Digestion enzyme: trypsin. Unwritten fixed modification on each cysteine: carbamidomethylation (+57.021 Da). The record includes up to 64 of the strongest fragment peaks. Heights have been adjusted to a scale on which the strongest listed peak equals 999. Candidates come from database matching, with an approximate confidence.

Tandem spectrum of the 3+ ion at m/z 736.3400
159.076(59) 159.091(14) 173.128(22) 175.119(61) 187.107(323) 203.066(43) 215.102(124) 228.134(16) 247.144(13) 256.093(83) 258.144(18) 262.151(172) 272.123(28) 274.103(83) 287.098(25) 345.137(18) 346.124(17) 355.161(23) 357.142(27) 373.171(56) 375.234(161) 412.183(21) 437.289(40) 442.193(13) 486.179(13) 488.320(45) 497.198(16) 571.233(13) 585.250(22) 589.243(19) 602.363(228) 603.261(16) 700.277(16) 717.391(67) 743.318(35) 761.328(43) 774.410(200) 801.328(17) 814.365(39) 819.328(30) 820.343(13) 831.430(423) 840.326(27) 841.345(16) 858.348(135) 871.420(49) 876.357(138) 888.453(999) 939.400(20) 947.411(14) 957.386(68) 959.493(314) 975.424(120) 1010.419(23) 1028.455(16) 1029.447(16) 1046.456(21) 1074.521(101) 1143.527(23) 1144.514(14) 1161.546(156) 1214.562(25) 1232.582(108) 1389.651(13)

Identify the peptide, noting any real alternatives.
- DVGTSEETGVASDAGGGDNLLSR [very high, 99%]

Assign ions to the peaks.
int. GT 159.076, y1 175.119, a2 187.107, int. SD 203.066, b2 215.102, int. NL 228.134, int. ASD-H2O 256.093, int. VGT 258.144, y2 262.151, b3 272.123, int. ASD 274.103, int. GDN 287.098, int. ASDA 345.137, int. SEE 346.124, b4-H2O 355.161, b4 373.171, y3 375.234, b5-H2O 442.193, y4 488.320, b6-H2O 571.233, b6 589.243, y5 602.363, b7-H2O 700.277, y6 717.391, y7 774.410, b8-H2O 801.328, b8 819.328, y8 831.430, b9-H2O 858.348, y9-NH3 871.420, b9 876.357, y9 888.453, y10 959.493, b10 975.424, b11-H2O 1028.455, b11 1046.456, y11 1074.521, y12-H2O 1143.527, y12-NH3 1144.514, y12 1161.546, y13-H2O 1214.562, y13 1232.582